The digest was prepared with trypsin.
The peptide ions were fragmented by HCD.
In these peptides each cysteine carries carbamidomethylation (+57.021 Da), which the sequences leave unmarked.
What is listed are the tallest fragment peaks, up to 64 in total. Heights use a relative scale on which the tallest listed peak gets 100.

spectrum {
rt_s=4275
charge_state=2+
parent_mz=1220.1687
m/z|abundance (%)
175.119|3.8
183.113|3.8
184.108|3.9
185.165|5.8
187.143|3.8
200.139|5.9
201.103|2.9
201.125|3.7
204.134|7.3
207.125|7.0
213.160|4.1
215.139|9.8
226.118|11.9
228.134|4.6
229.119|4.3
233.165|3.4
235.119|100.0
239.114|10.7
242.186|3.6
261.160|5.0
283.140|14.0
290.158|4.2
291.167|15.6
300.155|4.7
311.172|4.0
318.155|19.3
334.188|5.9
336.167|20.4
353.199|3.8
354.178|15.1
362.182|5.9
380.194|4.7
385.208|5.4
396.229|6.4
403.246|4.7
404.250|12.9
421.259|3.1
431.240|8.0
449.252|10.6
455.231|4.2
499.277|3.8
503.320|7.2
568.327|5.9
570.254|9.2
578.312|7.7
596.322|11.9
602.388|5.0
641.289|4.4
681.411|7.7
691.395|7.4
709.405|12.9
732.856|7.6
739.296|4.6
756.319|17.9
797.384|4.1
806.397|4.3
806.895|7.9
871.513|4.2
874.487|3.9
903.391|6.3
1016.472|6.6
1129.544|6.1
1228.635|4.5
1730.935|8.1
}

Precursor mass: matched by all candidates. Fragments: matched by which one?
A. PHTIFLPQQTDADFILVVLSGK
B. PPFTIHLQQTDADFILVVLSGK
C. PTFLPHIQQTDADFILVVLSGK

Best fit: A

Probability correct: 0.99
Labelled peaks: int. LS-H2O 183.113 | int. LV-CO 185.165 | int. TI-CO 187.143 | int. LS 201.125 | y2 204.134 | a2 207.125 | int. LV 213.160 | int. TI 215.139 | int. PQ 226.118 | int. IF-CO 233.165 | b2 235.119 | int. HT 239.114 | int. IF 261.160 | y3 291.167 | b3-H2O 318.155 | b3 336.167 | int. PQQ 354.178 | y4 404.250 | a4 421.259 | b4-H2O 431.240 | b4 449.252 | y5 503.320 | a5 568.327 | int. PQQTD 570.254 | b5-H2O 578.312 | b5 596.322 | y6 602.388 | int. PQQTDA 641.289 | a6 681.411 | b6-H2O 691.395 | b6 709.405 | b13^2 732.856 | b14-H2O^2 797.384 | b14^2 806.397 | b14^2+i 806.895 | y16 1730.935